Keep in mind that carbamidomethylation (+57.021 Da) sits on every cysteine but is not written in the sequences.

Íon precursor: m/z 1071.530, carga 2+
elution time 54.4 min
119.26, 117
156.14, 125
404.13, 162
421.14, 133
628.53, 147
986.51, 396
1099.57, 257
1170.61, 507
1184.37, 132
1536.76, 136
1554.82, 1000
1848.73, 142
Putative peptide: IADQCPSSLAIQENANALAR
How sure: tentative
Other contenders: none found
Neutral mass: 2141.045 Da
What each peak is: 1554.82: y15; 1170.61: y11; 986.51: y9; 1099.57: y10; 404.13: int. DQC

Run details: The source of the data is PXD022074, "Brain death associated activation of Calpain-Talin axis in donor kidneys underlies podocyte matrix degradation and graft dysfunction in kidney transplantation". The biological material was derived from Homo sapiens. Conditions of this sample: run type: fraction series; material: kidney cortex biopsy, pooled; fraction: gel slice 15. Protein digestion was performed with trypsin. The instrument used was Q Exactive HF.